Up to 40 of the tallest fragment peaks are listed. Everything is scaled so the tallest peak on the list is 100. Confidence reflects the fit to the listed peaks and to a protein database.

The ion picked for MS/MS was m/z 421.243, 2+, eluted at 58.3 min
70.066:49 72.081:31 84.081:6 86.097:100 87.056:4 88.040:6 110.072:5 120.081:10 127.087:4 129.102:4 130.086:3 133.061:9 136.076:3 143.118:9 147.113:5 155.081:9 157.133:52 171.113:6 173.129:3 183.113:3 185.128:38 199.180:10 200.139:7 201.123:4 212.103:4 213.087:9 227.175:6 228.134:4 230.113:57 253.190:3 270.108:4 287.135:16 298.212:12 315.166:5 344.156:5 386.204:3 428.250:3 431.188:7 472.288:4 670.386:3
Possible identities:
1) AIIISGGPN [high]
Elemental formula: C37H64N10O12
Monoisotopic mass: 840.4705 Da
Matched intensity: 79%
Bonds covered: 7 of 8
Source protein: GMP synthase [glutamine-hydrolyzing] (GMPS, P49915)
Protein positions: 71-79
Species: Homo sapiens
Marked peaks: immonium L/I at 86.097, y2 at 230.113, a2 at 157.133, immonium P at 70.066, b2 at 185.128, y3 at 287.135, b3 at 298.212, int. II-CO at 199.180, y2-NH3 at 213.087, y1 at 133.061, int. GP at 155.081, y5 at 431.188, int. II at 227.175, int. ISGG at 315.166, y4 at 344.156, int. IS at 201.123, y3-NH3 at 270.108, immonium N at 87.056, y2-H2O at 212.103, int. GP-CO at 127.087, int. IS-H2O at 183.113, int. IS-CO at 173.129

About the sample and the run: Organism: Homo sapiens. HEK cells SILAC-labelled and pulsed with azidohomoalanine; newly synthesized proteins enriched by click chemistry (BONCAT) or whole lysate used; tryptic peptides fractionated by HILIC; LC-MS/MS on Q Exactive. Conditions of this sample: material: cultured cells; fraction: HILIC fraction 7. Fragmentation method: HCD.